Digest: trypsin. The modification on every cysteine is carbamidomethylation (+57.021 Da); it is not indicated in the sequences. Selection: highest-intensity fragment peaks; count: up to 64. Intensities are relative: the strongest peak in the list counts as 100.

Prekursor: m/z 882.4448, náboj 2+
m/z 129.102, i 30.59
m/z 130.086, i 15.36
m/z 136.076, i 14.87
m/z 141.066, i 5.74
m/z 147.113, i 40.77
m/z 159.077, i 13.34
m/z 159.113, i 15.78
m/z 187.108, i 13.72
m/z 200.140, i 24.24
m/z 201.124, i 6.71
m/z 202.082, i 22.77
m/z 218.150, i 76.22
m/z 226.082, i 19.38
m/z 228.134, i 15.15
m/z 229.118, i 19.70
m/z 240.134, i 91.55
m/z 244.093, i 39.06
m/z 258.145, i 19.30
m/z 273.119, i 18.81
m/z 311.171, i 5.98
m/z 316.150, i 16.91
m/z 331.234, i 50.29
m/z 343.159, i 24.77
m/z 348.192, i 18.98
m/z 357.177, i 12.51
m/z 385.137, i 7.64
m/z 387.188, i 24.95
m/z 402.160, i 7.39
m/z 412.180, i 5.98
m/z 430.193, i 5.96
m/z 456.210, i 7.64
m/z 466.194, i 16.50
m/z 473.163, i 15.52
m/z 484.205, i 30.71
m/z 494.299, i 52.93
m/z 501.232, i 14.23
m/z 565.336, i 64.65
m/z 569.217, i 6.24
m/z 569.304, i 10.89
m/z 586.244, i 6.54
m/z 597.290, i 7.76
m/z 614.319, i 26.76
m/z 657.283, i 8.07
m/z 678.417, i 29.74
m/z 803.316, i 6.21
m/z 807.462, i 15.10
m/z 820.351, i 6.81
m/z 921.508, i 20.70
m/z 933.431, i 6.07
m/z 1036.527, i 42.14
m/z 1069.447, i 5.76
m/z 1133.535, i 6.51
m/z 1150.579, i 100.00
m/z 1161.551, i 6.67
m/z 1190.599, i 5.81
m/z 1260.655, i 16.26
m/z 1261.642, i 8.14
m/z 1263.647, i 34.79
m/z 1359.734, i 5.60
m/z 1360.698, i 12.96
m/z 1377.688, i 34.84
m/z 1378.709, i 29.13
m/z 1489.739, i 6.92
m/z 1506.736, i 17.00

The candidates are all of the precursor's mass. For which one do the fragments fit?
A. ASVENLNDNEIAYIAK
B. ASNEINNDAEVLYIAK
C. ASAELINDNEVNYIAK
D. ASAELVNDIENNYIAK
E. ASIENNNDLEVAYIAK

Selected: A, ASVENLNDNEIAYIAK. How many b and y ions match? 18 for A, 7 for B, 5 for C, 6 for D and 6 for E.

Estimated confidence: near certain, 99%
Ion assignments:
  129.102 y1-H2O
  130.086 y1-NH3
  136.076 Y immonium
  141.066 b2-H2O
  147.113 y1
  159.077 b2
  159.113 internal SV-CO
  187.108 internal SV
  200.140 y2-H2O
  201.124 y2-NH3
  218.150 y2
  226.082 internal EN-H2O
  228.134 internal NL
  229.118 internal VE
  240.134 b3-H2O
  244.093 internal EN
  258.145 b3
  316.150 internal SVE
  331.234 y3
  343.159 internal VEN
  348.192 internal IAY
  357.177 internal ENL
  387.188 b4
  430.193 internal SVEN
  473.163 internal NDNE
  484.205 b5-NH3
  494.299 y4
  501.232 b5
  565.336 y5
  597.290 b6-NH3
  614.319 b6
  678.417 y6
  807.462 y7
  921.508 y8
  1036.527 y9
  1069.447 b10-NH3
  1133.535 y10-NH3
  1150.579 y10
  1263.647 y11
  1377.688 y12
  1489.739 y13-NH3
  1506.736 y13